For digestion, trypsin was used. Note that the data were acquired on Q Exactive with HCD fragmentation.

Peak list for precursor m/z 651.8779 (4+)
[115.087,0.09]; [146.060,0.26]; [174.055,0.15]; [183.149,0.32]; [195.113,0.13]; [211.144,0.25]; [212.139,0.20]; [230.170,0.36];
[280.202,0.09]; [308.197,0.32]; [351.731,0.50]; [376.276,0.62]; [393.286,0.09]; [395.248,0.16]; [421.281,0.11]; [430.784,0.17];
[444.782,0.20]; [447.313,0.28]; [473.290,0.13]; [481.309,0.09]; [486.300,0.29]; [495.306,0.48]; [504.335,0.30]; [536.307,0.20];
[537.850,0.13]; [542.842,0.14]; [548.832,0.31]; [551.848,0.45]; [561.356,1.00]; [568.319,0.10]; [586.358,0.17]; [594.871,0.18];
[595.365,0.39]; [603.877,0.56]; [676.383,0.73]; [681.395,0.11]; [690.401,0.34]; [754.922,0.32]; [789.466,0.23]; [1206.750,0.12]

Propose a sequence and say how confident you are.
(tmt)-K(tmt)DSVTLSW(kyn)EPPLIDGGAK(tmt)
Confidence: strong

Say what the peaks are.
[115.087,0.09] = unassigned; [146.060,0.26] = unassigned; [174.055,0.15] = unassigned; [183.149,0.32] = internal PL-CO; [195.113,0.13] = internal PP; [211.144,0.25] = internal PL; [212.139,0.20] = unassigned; [230.170,0.36] = intact tag;
[280.202,0.09] = unassigned; [308.197,0.32] = internal PPL; [351.731,0.50] = b2^2; [376.276,0.62] = y1; [393.286,0.09] = unassigned; [395.248,0.16] = b3^2; [421.281,0.11] = internal PPLI; [430.784,0.17] = unassigned;
[444.782,0.20] = b4^2; [447.313,0.28] = y2; [473.290,0.13] = unassigned; [481.309,0.09] = unassigned; [486.300,0.29] = b5-H2O^2; [495.306,0.48] = b5^2; [504.335,0.30] = y3; [536.307,0.20] = internal PPLID;
[537.850,0.13] = unassigned; [542.842,0.14] = b6-H2O^2; [548.832,0.31] = y9^2; [551.848,0.45] = b6^2; [561.356,1.00] = y4; [568.319,0.10] = unassigned; [586.358,0.17] = b7-H2O^2; [594.871,0.18] = unassigned;
[595.365,0.39] = b7^2; [603.877,0.56] = unassigned; [676.383,0.73] = y5; [681.395,0.11] = b8-H2O^2; [690.401,0.34] = b8^2; [754.922,0.32] = b9^2; [789.466,0.23] = y6; [1206.750,0.12] = unassigned

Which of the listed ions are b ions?
b2, b3, b4, b5, b6, b7, b8 and b9.

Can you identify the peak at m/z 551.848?
What appears at m/z 551.848 is b6^2, namely the first 6 residues (KDSVTL), charge 2+.

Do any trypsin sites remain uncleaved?
1, namely after K1.